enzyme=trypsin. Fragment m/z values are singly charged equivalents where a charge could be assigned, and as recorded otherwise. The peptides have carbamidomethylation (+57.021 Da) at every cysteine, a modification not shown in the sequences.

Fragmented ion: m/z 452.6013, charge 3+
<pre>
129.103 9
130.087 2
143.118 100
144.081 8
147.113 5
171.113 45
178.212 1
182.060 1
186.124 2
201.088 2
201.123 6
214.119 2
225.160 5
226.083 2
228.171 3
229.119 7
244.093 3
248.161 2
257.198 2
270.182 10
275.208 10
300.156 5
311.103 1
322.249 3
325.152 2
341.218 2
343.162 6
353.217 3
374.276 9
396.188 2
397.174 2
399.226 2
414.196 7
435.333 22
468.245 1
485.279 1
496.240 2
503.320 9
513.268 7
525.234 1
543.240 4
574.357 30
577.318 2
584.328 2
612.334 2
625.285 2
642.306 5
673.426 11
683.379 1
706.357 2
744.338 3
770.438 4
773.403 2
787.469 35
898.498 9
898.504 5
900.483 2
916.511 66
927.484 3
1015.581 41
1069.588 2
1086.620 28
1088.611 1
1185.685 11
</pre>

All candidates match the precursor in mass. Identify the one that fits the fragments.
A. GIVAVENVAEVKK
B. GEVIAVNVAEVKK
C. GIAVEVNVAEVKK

A. The counts of b and y ions that match are 15 for A, 9 for B and 12 for C.

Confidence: confident, 99%
Peaks accounted for:
129.103,y1-H2O+
130.087,y1-NH3+
143.118,a2+
147.113,y1+
171.113,b2+
186.124,int. NV-CO
201.088,int. AE
201.123,int. VE-CO
214.119,int. NV
226.083,int. EN-H2O
228.171,int. VK
229.119,int. VE
244.093,int. EN
257.198,y2-H2O+
270.182,b3+
275.208,y2+
300.156,int. AVE
325.152,int. VEN-H2O
341.218,b4+
343.162,int. VEN
374.276,y3+
399.226,int. VAVE
503.320,y4+
574.357,y5+
673.426,y6+
683.379,b7+
770.438,y7-NH3+
787.469,y7+
898.498,y8-H2O+
916.511,y8+
1015.581,y9+
1069.588,y10-NH3+
1086.620,y10+
1185.685,y11+